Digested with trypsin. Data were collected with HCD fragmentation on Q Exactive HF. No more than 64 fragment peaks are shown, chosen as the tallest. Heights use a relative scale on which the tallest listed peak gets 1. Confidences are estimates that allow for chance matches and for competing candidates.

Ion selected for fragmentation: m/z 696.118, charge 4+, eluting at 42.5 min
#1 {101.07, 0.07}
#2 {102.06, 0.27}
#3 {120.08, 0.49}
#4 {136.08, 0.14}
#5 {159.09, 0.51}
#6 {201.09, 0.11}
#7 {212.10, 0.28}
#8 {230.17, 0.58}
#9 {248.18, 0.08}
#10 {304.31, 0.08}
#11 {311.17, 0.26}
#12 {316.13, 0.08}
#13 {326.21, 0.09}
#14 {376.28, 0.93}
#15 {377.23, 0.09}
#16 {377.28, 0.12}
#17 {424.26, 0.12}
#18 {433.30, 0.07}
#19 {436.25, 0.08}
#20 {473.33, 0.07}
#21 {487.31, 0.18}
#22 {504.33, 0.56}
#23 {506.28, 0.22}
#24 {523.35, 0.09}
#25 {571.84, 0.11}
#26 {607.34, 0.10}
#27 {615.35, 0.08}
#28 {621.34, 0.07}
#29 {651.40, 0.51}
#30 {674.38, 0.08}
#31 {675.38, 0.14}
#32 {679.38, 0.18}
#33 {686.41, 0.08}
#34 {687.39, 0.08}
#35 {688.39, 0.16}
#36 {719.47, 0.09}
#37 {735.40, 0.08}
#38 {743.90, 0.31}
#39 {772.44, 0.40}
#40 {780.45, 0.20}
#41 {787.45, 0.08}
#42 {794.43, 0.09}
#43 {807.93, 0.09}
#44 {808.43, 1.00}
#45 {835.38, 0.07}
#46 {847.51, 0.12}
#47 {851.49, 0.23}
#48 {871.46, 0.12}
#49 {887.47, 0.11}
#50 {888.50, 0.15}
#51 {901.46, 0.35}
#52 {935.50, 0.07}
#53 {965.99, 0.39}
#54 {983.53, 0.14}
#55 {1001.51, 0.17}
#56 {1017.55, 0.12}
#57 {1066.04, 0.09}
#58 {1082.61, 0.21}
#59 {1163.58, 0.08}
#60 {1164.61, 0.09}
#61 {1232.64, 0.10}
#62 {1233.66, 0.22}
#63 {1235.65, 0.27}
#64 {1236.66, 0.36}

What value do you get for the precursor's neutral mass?
2780.443 Da, from (m/z − 1.00728) × 4.

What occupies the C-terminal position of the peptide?
The residue is lysine (K).

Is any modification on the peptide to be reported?
Yes. Modification entry: a TMT 6/10/11-plex tag on the N-terminus, a TMT 6/10/11-plex tag on K3 and a TMT 6/10/11-plex tag on K17.

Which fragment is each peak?
  376.28 y1+ +K[TMT6plex]
  504.33 y2+ +Q
  651.40 y3+ +F
  326.21 y3++
  780.45 y4+ +E
  851.49 y5+ +A
  847.51 b3+ +[TMT6plex]-EMK[TMT6plex]
  424.26 b3++
  571.84 b6++ +PPT
  615.35 b7++ +S
  679.38 b8++ +Q
  743.90 b9++ +E
  808.43 b10++ +E
  901.46 b11++ +W
  965.99 b12++ +E
  1001.51 b13++ +A
  487.31 y2-NH3+
  201.09 int EA
  316.13 int EW
  101.07 imm. Q
  102.06 imm. E
  120.08 imm. F
  159.09 imm. W
  230.17 intact tag

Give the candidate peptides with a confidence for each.
[TMT6plex]-EMK[TMT6plex]PPTSQEEWEAEFQK[TMT6plex]
Match probability: 0.99